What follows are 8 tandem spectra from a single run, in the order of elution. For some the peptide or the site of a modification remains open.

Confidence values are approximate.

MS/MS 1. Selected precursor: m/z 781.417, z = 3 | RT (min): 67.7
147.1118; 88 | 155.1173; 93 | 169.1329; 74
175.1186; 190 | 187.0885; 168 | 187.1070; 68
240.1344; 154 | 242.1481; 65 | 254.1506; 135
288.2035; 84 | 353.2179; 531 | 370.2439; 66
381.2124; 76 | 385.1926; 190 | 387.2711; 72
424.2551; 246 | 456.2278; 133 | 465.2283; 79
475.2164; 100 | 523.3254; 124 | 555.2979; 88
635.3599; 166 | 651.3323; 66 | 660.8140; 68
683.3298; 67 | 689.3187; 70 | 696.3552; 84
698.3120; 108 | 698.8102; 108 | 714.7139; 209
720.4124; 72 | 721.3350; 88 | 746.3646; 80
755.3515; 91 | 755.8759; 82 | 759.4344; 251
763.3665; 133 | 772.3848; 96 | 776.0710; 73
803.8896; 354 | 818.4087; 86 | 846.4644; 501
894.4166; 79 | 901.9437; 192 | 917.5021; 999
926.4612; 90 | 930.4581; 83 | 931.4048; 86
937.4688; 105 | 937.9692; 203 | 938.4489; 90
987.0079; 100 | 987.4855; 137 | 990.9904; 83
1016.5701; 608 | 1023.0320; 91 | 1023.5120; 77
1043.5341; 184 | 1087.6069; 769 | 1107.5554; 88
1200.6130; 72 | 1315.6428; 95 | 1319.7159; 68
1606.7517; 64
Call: KQIVAPVPH[+57.0215]DSYSVLSVSSSGK
Posterior probability: 85%
Mods: carbamidomethylation on H9
Bonds covered: 12 of 21
Marked peaks:
147.1118; 88 "y1+" | 155.1173; 93 "unassigned" | 169.1329; 74 "unassigned"
175.1186; 190 "unassigned" | 187.0885; 168 "unassigned" | 187.1070; 68 "y2-NH3+"
240.1344; 154 "b2-NH3+" | 242.1481; 65 "unassigned" | 254.1506; 135 "unassigned"
288.2035; 84 "unassigned" | 353.2179; 531 "b3-NH3+" | 370.2439; 66 "b3+"
381.2124; 76 "unassigned" | 385.1926; 190 "unassigned" | 387.2711; 72 "unassigned"
424.2551; 246 "unassigned" | 456.2278; 133 "unassigned" | 465.2283; 79 "y5+"
475.2164; 100 "unassigned" | 523.3254; 124 "b5-NH3+" | 555.2979; 88 "unassigned"
635.3599; 166 "unassigned" | 651.3323; 66 "y7+" | 660.8140; 68 "unassigned"
683.3298; 67 "unassigned" | 689.3187; 70 "unassigned" | 696.3552; 84 "unassigned"
698.3120; 108 "unassigned" | 698.8102; 108 "unassigned" | 714.7139; 209 "unassigned"
720.4124; 72 "unassigned" | 721.3350; 88 "unassigned" | 746.3646; 80 "y14-H2O++"
755.3515; 91 "y14++" | 755.8759; 82 "unassigned" | 759.4344; 251 "unassigned"
763.3665; 133 "unassigned" | 772.3848; 96 "unassigned" | 776.0710; 73 "unassigned"
803.8896; 354 "y15++" | 818.4087; 86 "unassigned" | 846.4644; 501 "b15++"
894.4166; 79 "unassigned" | 901.9437; 192 "y17++" | 917.5021; 999 "unassigned"
926.4612; 90 "unassigned" | 930.4581; 83 "unassigned" | 931.4048; 86 "unassigned"
937.4688; 105 "y18++" | 937.9692; 203 "y18++ M+1" | 938.4489; 90 "unassigned"
987.0079; 100 "y19++" | 987.4855; 137 "unassigned" | 990.9904; 83 "unassigned"
1016.5701; 608 "unassigned" | 1023.0320; 91 "unassigned" | 1023.5120; 77 "unassigned"
1043.5341; 184 "y20++" | 1087.6069; 769 "unassigned" | 1107.5554; 88 "y21++"
1200.6130; 72 "y12+" | 1315.6428; 95 "y13+" | 1319.7159; 68 "unassigned"
1606.7517; 64 "y15+"

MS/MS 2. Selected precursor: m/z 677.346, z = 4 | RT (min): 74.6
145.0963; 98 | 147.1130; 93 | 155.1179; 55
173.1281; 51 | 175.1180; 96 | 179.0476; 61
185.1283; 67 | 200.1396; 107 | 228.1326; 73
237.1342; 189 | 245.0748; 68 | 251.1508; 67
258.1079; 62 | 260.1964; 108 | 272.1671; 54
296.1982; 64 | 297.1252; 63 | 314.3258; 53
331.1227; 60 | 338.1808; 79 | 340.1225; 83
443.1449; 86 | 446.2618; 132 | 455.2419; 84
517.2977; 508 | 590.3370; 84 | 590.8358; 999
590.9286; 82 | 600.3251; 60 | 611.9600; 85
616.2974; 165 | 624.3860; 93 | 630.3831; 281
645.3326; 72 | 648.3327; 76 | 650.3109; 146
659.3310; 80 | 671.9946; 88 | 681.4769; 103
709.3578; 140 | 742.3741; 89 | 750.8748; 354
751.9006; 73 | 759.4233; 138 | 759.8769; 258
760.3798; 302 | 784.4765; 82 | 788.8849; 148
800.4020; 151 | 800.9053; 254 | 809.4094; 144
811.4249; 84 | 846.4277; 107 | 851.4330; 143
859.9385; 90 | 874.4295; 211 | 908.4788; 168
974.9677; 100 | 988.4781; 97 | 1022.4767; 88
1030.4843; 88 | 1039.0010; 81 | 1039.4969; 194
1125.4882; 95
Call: VHTVLISTQH[+57.0215]DETVTNDEIAADLK
Posterior probability: 50%
Next best: VHTVLISTQHDE[+57.0215]TVTNDEIAADLK - 15%; VHTVLISTQHD[+57.0215]ETVTNDEIAADLK - 5%
Marked peaks (best match):
145.0963; 98 "unassigned" | 147.1130; 93 "y1+" | 155.1179; 55 "unassigned"
173.1281; 51 "unassigned" | 175.1180; 96 "unassigned" | 179.0476; 61 "unassigned"
185.1283; 67 "internal-IA" | 200.1396; 107 "unassigned" | 228.1326; 73 "unassigned"
237.1342; 189 "b2+" | 245.0748; 68 "internal-DE" | 251.1508; 67 "unassigned"
258.1079; 62 "internal-AAD" | 260.1964; 108 "y2+" | 272.1671; 54 "unassigned"
296.1982; 64 "unassigned" | 297.1252; 63 "unassigned" | 314.3258; 53 "unassigned"
331.1227; 60 "internal-TND" | 338.1808; 79 "b3+" | 340.1225; 83 "unassigned"
443.1449; 86 "unassigned" | 446.2618; 132 "y4+" | 455.2419; 84 "unassigned"
517.2977; 508 "y5+" | 590.3370; 84 "unassigned" | 590.8358; 999 "unassigned"
590.9286; 82 "unassigned" | 600.3251; 60 "unassigned" | 611.9600; 85 "unassigned"
616.2974; 165 "unassigned" | 624.3860; 93 "unassigned" | 630.3831; 281 "y6+"
645.3326; 72 "y12++" | 648.3327; 76 "unassigned" | 650.3109; 146 "unassigned"
659.3310; 80 "unassigned" | 671.9946; 88 "unassigned" | 681.4769; 103 "unassigned"
709.3578; 140 "b12++" | 742.3741; 89 "unassigned" | 750.8748; 354 "b13-H2O++"
751.9006; 73 "unassigned" | 759.4233; 138 "y7+" | 759.8769; 258 "b13++"
760.3798; 302 "b13++ M+1" | 784.4765; 82 "unassigned" | 788.8849; 148 "unassigned"
800.4020; 151 "b14-H2O++" | 800.9053; 254 "b14-NH3++" | 809.4094; 144 "b14++"
811.4249; 84 "unassigned" | 846.4277; 107 "unassigned" | 851.4330; 143 "b15-NH3++"
859.9385; 90 "b15++" | 874.4295; 211 "unassigned" | 908.4788; 168 "unassigned"
974.9677; 100 "unassigned" | 988.4781; 97 "unassigned" | 1022.4767; 88 "y18++"
1030.4843; 88 "b18-NH3++" | 1039.0010; 81 "b18++" | 1039.4969; 194 "b18++ M+1"
1125.4882; 95 "unassigned"

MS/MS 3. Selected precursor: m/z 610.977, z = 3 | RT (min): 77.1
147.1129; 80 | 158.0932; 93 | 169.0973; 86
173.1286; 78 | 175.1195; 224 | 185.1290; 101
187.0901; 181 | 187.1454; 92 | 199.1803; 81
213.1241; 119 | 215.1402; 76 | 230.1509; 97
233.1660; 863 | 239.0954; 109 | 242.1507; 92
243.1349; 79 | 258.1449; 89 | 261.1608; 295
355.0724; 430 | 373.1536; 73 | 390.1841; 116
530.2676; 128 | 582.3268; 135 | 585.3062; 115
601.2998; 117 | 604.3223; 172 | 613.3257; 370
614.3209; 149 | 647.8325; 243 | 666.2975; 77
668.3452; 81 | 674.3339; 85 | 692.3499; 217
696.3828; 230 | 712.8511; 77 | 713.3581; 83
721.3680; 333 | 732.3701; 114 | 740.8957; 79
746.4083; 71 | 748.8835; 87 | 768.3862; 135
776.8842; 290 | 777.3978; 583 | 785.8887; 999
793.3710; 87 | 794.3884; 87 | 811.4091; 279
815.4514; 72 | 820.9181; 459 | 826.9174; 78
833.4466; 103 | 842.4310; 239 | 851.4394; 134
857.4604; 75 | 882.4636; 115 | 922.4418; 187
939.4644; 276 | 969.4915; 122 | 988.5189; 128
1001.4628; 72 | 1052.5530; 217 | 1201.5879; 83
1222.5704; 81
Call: FLEFNQLQDGGH[+57.0215]QLK
Posterior probability: 70%
Marked peaks:
147.1129; 80 "y1+" | 158.0932; 93 "unassigned" | 169.0973; 86 "unassigned"
173.1286; 78 "unassigned" | 175.1195; 224 "unassigned" | 185.1290; 101 "unassigned"
187.0901; 181 "unassigned" | 187.1454; 92 "unassigned" | 199.1803; 81 "unassigned"
213.1241; 119 "unassigned" | 215.1402; 76 "internal-LE-CO" | 230.1509; 97 "unassigned"
233.1660; 863 "a2+" | 239.0954; 109 "unassigned" | 242.1507; 92 "internal-QL"
243.1349; 79 "internal-LE" | 258.1449; 89 "unassigned" | 261.1608; 295 "b2+"
355.0724; 430 "unassigned" | 373.1536; 73 "unassigned" | 390.1841; 116 "unassigned"
530.2676; 128 "unassigned" | 582.3268; 135 "unassigned" | 585.3062; 115 "unassigned"
601.2998; 117 "unassigned" | 604.3223; 172 "unassigned" | 613.3257; 370 "unassigned"
614.3209; 149 "unassigned" | 647.8325; 243 "y11++" | 666.2975; 77 "unassigned"
668.3452; 81 "unassigned" | 674.3339; 85 "unassigned" | 692.3499; 217 "unassigned"
696.3828; 230 "y6+" | 712.8511; 77 "y12-NH3++" | 713.3581; 83 "y12-NH3++ M+1"
721.3680; 333 "y12++" | 732.3701; 114 "unassigned" | 740.8957; 79 "unassigned"
746.4083; 71 "unassigned" | 748.8835; 87 "unassigned" | 768.3862; 135 "unassigned"
776.8842; 290 "y13-H2O++" | 777.3978; 583 "unassigned" | 785.8887; 999 "y13++"
793.3710; 87 "unassigned" | 794.3884; 87 "y7-NH3+" | 811.4091; 279 "y7+"
815.4514; 72 "unassigned" | 820.9181; 459 "unassigned" | 826.9174; 78 "unassigned"
833.4466; 103 "unassigned" | 842.4310; 239 "y14++" | 851.4394; 134 "unassigned"
857.4604; 75 "unassigned" | 882.4636; 115 "unassigned" | 922.4418; 187 "y8-NH3+"
939.4644; 276 "y8+" | 969.4915; 122 "unassigned" | 988.5189; 128 "unassigned"
1001.4628; 72 "unassigned" | 1052.5530; 217 "y9+" | 1201.5879; 83 "unassigned"
1222.5704; 81 "unassigned"

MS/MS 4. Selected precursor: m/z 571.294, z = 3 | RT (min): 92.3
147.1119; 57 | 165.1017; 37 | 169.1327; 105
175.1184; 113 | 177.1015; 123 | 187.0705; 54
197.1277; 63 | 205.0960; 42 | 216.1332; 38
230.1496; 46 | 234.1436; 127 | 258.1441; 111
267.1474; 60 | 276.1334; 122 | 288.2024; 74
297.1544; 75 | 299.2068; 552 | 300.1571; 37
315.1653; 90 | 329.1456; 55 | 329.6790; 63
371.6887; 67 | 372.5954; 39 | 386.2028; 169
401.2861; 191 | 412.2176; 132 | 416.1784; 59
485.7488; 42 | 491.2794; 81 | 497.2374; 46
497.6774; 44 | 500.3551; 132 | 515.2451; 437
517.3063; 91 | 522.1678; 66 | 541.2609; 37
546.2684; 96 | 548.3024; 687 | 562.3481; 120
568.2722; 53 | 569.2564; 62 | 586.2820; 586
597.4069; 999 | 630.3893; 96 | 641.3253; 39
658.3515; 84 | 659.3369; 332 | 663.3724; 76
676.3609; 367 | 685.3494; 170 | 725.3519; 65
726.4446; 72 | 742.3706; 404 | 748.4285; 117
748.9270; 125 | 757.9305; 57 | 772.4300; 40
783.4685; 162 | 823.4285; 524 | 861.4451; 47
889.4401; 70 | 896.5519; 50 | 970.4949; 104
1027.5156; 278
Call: [+57.0215]-ISGAEAVGFFQGSGLSK
Posterior probability: 70%
Marked peaks:
147.1119; 57 "y1+" | 165.1017; 37 "unassigned" | 169.1327; 105 "unassigned"
175.1184; 113 "unassigned" | 177.1015; 123 "internal-GF-CO" | 187.0705; 54 "unassigned"
197.1277; 63 "unassigned" | 205.0960; 42 "internal-GF" | 216.1332; 38 "y2-H2O+"
230.1496; 46 "a2+" | 234.1436; 127 "y2+" | 258.1441; 111 "b2+"
267.1474; 60 "unassigned" | 276.1334; 122 "internal-FQ" | 288.2024; 74 "unassigned"
297.1544; 75 "b3-H2O+" | 299.2068; 552 "unassigned" | 300.1571; 37 "internal-EAV"
315.1653; 90 "b3+" | 329.1456; 55 "internal-GAEA" | 329.6790; 63 "y7-H2O++"
371.6887; 67 "unassigned" | 372.5954; 39 "unassigned" | 386.2028; 169 "b4+"
401.2861; 191 "unassigned" | 412.2176; 132 "y8++" | 416.1784; 59 "unassigned"
485.7488; 42 "y9++" | 491.2794; 81 "y5+" | 497.2374; 46 "b5-H2O+"
497.6774; 44 "unassigned" | 500.3551; 132 "unassigned" | 515.2451; 437 "b5+"
517.3063; 91 "unassigned" | 522.1678; 66 "unassigned" | 541.2609; 37 "unassigned"
546.2684; 96 "unassigned" | 548.3024; 687 "y6+" | 562.3481; 120 "unassigned"
568.2722; 53 "b6-H2O+" | 569.2564; 62 "unassigned" | 586.2820; 586 "b6+"
597.4069; 999 "unassigned" | 630.3893; 96 "unassigned" | 641.3253; 39 "unassigned"
658.3515; 84 "y7-H2O+" | 659.3369; 332 "y7-NH3+" | 663.3724; 76 "unassigned"
676.3609; 367 "y7+" | 685.3494; 170 "b7+" | 725.3519; 65 "unassigned"
726.4446; 72 "unassigned" | 742.3706; 404 "b8+" | 748.4285; 117 "unassigned"
748.9270; 125 "unassigned" | 757.9305; 57 "unassigned" | 772.4300; 40 "unassigned"
783.4685; 162 "unassigned" | 823.4285; 524 "y8+" | 861.4451; 47 "a9+"
889.4401; 70 "b9+" | 896.5519; 50 "unassigned" | 970.4949; 104 "y9+"
1027.5156; 278 "y10+"

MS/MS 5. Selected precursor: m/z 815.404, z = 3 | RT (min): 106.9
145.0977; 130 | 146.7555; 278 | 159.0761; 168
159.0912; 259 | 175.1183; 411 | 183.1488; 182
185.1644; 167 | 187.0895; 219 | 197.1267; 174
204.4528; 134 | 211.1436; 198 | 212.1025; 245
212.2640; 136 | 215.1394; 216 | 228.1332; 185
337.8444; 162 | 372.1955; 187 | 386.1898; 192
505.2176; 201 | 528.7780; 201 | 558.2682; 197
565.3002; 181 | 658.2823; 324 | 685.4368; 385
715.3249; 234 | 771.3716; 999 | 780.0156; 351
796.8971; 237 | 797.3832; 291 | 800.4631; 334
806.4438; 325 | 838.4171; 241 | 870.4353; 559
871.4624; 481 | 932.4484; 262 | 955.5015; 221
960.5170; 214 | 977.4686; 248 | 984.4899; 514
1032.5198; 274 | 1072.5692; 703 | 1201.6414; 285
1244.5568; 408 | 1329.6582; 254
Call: M[+15.9949]ELS[-18.0106]QAIVNMEQGGSADGLLQVR
Posterior probability: 20%
Next best: M[+15.9949]E[-18.0106]LSQAIVNMEQGGSADGLLQVR - 15%
Marked peaks (best match):
145.0977; 130 "unassigned" | 146.7555; 278 "unassigned" | 159.0761; 168 "unassigned"
159.0912; 259 "unassigned" | 175.1183; 411 "y1+" | 183.1488; 182 "unassigned"
185.1644; 167 "unassigned" | 187.0895; 219 "unassigned" | 197.1267; 174 "unassigned"
204.4528; 134 "unassigned" | 211.1436; 198 "unassigned" | 212.1025; 245 "unassigned"
212.2640; 136 "unassigned" | 215.1394; 216 "unassigned" | 228.1332; 185 "unassigned"
337.8444; 162 "unassigned" | 372.1955; 187 "unassigned" | 386.1898; 192 "unassigned"
505.2176; 201 "unassigned" | 528.7780; 201 "unassigned" | 558.2682; 197 "unassigned"
565.3002; 181 "unassigned" | 658.2823; 324 "b6+" | 685.4368; 385 "y6+"
715.3249; 234 "unassigned" | 771.3716; 999 "b7+" | 780.0156; 351 "unassigned"
796.8971; 237 "unassigned" | 797.3832; 291 "unassigned" | 800.4631; 334 "y7+"
806.4438; 325 "unassigned" | 838.4171; 241 "unassigned" | 870.4353; 559 "b8+"
871.4624; 481 "unassigned" | 932.4484; 262 "unassigned" | 955.5015; 221 "unassigned"
960.5170; 214 "unassigned" | 977.4686; 248 "unassigned" | 984.4899; 514 "b9+"
1032.5198; 274 "unassigned" | 1072.5692; 703 "y11+" | 1201.6414; 285 "unassigned"
1244.5568; 408 "b11+" | 1329.6582; 254 "y13+"

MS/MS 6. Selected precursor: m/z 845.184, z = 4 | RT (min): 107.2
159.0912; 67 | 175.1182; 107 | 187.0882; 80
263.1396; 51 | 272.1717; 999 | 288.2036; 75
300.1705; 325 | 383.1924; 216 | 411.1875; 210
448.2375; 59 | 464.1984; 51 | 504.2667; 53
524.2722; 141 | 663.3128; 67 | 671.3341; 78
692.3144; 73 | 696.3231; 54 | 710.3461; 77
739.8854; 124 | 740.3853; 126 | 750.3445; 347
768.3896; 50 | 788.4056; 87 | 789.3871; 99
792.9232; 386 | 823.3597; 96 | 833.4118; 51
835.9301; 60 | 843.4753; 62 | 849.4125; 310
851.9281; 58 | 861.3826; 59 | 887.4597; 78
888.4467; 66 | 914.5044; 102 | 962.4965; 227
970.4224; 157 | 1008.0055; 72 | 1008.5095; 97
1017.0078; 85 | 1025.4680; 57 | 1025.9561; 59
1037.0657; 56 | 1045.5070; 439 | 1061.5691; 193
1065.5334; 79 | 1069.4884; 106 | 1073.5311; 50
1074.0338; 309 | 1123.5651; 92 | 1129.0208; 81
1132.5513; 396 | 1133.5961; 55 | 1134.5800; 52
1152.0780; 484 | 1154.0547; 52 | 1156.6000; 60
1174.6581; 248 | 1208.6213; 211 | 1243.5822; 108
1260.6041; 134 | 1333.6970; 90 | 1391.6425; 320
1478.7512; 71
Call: VYC[+57.0215]MVAH[+57.0215]PLQPHLVATGTNVGIIVSEFDPR
Posterior probability: 20%
Next best: VYC[+57.0215]MVAHPLQPH[+57.0215]LVATGTNVGIIVSEFDPR - 10%
Marked peaks (best match):
159.0912; 67 "unassigned" | 175.1182; 107 "y1+" | 187.0882; 80 "unassigned"
263.1396; 51 "b2+" | 272.1717; 999 "y2+" | 288.2036; 75 "unassigned"
300.1705; 325 "unassigned" | 383.1924; 216 "unassigned" | 411.1875; 210 "unassigned"
448.2375; 59 "unassigned" | 464.1984; 51 "unassigned" | 504.2667; 53 "unassigned"
524.2722; 141 "unassigned" | 663.3128; 67 "y5+" | 671.3341; 78 "unassigned"
692.3144; 73 "unassigned" | 696.3231; 54 "unassigned" | 710.3461; 77 "unassigned"
739.8854; 124 "unassigned" | 740.3853; 126 "unassigned" | 750.3445; 347 "y6+"
768.3896; 50 "b21+++" | 788.4056; 87 "unassigned" | 789.3871; 99 "unassigned"
792.9232; 386 "unassigned" | 823.3597; 96 "unassigned" | 833.4118; 51 "unassigned"
835.9301; 60 "unassigned" | 843.4753; 62 "unassigned" | 849.4125; 310 "y7+"
851.9281; 58 "b14++" | 861.3826; 59 "unassigned" | 887.4597; 78 "b15++"
888.4467; 66 "unassigned" | 914.5044; 102 "unassigned" | 962.4965; 227 "y8+"
970.4224; 157 "unassigned" | 1008.0055; 72 "b18-H2O++" | 1008.5095; 97 "b18-NH3++"
1017.0078; 85 "b18++" | 1025.4680; 57 "unassigned" | 1025.9561; 59 "unassigned"
1037.0657; 56 "unassigned" | 1045.5070; 439 "unassigned" | 1061.5691; 193 "y20++"
1065.5334; 79 "unassigned" | 1069.4884; 106 "unassigned" | 1073.5311; 50 "unassigned"
1074.0338; 309 "b19++" | 1123.5651; 92 "b20++" | 1129.0208; 81 "unassigned"
1132.5513; 396 "unassigned" | 1133.5961; 55 "unassigned" | 1134.5800; 52 "unassigned"
1152.0780; 484 "b21++" | 1154.0547; 52 "unassigned" | 1156.6000; 60 "unassigned"
1174.6581; 248 "unassigned" | 1208.6213; 211 "b22++" | 1243.5822; 108 "unassigned"
1260.6041; 134 "unassigned" | 1333.6970; 90 "unassigned" | 1391.6425; 320 "unassigned"
1478.7512; 71 "unassigned"

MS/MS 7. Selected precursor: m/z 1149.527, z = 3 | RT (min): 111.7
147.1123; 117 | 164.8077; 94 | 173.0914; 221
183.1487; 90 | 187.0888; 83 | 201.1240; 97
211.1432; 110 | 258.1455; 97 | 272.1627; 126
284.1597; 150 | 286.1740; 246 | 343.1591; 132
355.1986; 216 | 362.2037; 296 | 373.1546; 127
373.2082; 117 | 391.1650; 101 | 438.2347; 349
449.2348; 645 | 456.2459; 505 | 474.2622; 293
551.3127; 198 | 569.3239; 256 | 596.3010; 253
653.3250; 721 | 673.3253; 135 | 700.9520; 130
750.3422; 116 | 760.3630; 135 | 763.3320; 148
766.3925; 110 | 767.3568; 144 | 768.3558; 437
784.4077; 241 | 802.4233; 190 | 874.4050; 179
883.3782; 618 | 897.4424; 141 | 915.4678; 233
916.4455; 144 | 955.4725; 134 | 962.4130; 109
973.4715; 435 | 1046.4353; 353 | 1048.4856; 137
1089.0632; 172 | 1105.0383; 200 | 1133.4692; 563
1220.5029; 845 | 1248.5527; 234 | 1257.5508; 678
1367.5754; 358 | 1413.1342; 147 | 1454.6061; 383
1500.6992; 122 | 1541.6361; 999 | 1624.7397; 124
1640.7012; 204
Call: TAISTIQSMPLSGFGNSNVSSFSSYDDGFSSQK
Posterior probability: 99%
Mods: none
Bonds covered: 20 of 32
Marked peaks:
147.1123; 117 "y1+" | 164.8077; 94 "unassigned" | 173.0914; 221 "b2+"
183.1487; 90 "internal-PL-CO" | 187.0888; 83 "unassigned" | 201.1240; 97 "internal-IS"
211.1432; 110 "internal-PL" | 258.1455; 97 "y2-NH3+" | 272.1627; 126 "unassigned"
284.1597; 150 "unassigned" | 286.1740; 246 "b3+" | 343.1591; 132 "unassigned"
355.1986; 216 "b4-H2O+" | 362.2037; 296 "y3+" | 373.1546; 127 "unassigned"
373.2082; 117 "b4+" | 391.1650; 101 "unassigned" | 438.2347; 349 "unassigned"
449.2348; 645 "y4+" | 456.2459; 505 "b5-H2O+" | 474.2622; 293 "b5+"
551.3127; 198 "unassigned" | 569.3239; 256 "b6-H2O+" | 596.3010; 253 "y5+"
653.3250; 721 "y6+" | 673.3253; 135 "unassigned" | 700.9520; 130 "unassigned"
750.3422; 116 "y7-H2O+" | 760.3630; 135 "unassigned" | 763.3320; 148 "unassigned"
766.3925; 110 "unassigned" | 767.3568; 144 "unassigned" | 768.3558; 437 "y7+"
784.4077; 241 "b8-H2O+" | 802.4233; 190 "b8+" | 874.4050; 179 "unassigned"
883.3782; 618 "y8+" | 897.4424; 141 "unassigned" | 915.4678; 233 "b9-H2O+"
916.4455; 144 "b9-NH3+" | 955.4725; 134 "unassigned" | 962.4130; 109 "unassigned"
973.4715; 435 "unassigned" | 1046.4353; 353 "y9+" | 1048.4856; 137 "unassigned"
1089.0632; 172 "unassigned" | 1105.0383; 200 "unassigned" | 1133.4692; 563 "y10+"
1220.5029; 845 "y11+" | 1248.5527; 234 "y24-H2O++" | 1257.5508; 678 "y24++"
1367.5754; 358 "y12+" | 1413.1342; 147 "unassigned" | 1454.6061; 383 "y13+"
1500.6992; 122 "unassigned" | 1541.6361; 999 "y14+" | 1624.7397; 124 "unassigned"
1640.7012; 204 "y15+"

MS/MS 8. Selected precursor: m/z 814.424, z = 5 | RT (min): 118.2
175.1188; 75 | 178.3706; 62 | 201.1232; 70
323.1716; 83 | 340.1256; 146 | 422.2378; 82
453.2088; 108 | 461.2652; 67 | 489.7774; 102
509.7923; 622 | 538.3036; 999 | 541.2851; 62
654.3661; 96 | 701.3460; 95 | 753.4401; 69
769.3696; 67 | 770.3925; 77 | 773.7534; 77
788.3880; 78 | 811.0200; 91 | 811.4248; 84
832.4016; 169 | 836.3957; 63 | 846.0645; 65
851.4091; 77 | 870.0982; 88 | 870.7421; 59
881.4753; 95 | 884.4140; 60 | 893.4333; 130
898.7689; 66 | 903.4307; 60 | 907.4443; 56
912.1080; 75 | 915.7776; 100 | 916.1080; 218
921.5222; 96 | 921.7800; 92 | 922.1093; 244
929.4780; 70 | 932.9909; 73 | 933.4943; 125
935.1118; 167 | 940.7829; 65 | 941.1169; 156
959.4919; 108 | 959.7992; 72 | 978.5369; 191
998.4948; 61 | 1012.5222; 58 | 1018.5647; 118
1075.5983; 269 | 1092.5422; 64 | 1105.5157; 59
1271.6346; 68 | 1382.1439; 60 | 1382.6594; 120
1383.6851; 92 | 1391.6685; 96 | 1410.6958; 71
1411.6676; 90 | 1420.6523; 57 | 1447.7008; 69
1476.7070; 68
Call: DSHIWSIEHPTYSALTRPLC[+57.0215]ELSSLVPPQVLATH[+57.0215]R
Posterior probability: 40%
Marked peaks:
175.1188; 75 "y1+" | 178.3706; 62 "unassigned" | 201.1232; 70 "unassigned"
323.1716; 83 "internal-PPQ" | 340.1256; 146 "b3+" | 422.2378; 82 "internal-VPPQ"
453.2088; 108 "b4+" | 461.2652; 67 "unassigned" | 489.7774; 102 "y8++"
509.7923; 622 "unassigned" | 538.3036; 999 "y9++" | 541.2851; 62 "y4+"
654.3661; 96 "y5+" | 701.3460; 95 "unassigned" | 753.4401; 69 "y6+"
769.3696; 67 "unassigned" | 770.3925; 77 "unassigned" | 773.7534; 77 "unassigned"
788.3880; 78 "unassigned" | 811.0200; 91 "p-NH3^5" | 811.4248; 84 "unassigned"
832.4016; 169 "unassigned" | 836.3957; 63 "unassigned" | 846.0645; 65 "unassigned"
851.4091; 77 "unassigned" | 870.0982; 88 "unassigned" | 870.7421; 59 "unassigned"
881.4753; 95 "unassigned" | 884.4140; 60 "unassigned" | 893.4333; 130 "unassigned"
898.7689; 66 "b23+++" | 903.4307; 60 "unassigned" | 907.4443; 56 "unassigned"
912.1080; 75 "unassigned" | 915.7776; 100 "unassigned" | 916.1080; 218 "unassigned"
921.5222; 96 "unassigned" | 921.7800; 92 "unassigned" | 922.1093; 244 "unassigned"
929.4780; 70 "unassigned" | 932.9909; 73 "unassigned" | 933.4943; 125 "unassigned"
935.1118; 167 "unassigned" | 940.7829; 65 "unassigned" | 941.1169; 156 "unassigned"
959.4919; 108 "unassigned" | 959.7992; 72 "unassigned" | 978.5369; 191 "y8+"
998.4948; 61 "b26+++" | 1012.5222; 58 "unassigned" | 1018.5647; 118 "unassigned"
1075.5983; 269 "y9+" | 1092.5422; 64 "unassigned" | 1105.5157; 59 "b9+"
1271.6346; 68 "unassigned" | 1382.1439; 60 "b24-H2O++" | 1382.6594; 120 "b24-NH3++"
1383.6851; 92 "unassigned" | 1391.6685; 96 "unassigned" | 1410.6958; 71 "unassigned"
1411.6676; 90 "unassigned" | 1420.6523; 57 "unassigned" | 1447.7008; 69 "b25++"
1476.7070; 68 "unassigned"

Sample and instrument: organism=Arabidopsis thaliana. Enzyme used for proteolysis: trypsin.